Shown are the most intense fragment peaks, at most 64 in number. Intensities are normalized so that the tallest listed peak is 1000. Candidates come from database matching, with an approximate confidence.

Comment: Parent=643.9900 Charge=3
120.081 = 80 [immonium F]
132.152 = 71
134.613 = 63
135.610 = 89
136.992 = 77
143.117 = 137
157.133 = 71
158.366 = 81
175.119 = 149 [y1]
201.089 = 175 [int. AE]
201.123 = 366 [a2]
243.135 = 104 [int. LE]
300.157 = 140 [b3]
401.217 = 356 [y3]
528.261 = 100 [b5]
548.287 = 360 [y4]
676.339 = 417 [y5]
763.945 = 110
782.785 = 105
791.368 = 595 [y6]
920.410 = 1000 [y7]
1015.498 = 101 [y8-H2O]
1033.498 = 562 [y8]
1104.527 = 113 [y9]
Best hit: EVAEVINAALEDQFPER
Estimated probability: 0.99
Other contenders: none
PTMs: none | Elemental formula: C84H132N22O30 | Monoisotopic mass: 1928.9480 Da | Mass error: +0.1 ppm | Cleavages seen: 10 of 16 | Protein's organism: Trichoplusia ni | Precursor neutral mass: 1928.948 Da

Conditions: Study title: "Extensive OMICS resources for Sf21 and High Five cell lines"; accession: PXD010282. The study covers Spodoptera frugiperda and Trichoplusia ni. Conditions of this sample: strain: High Five; material: cells; extract: tryptic peptides, high pH reversed-phase prefractionated; method: MaxQuant Andromeda peak list, HCD FTMS. Digestion was done with trypsin. Processing: isotope clusters collapsed and converted to charge 1; other peaks left as measured.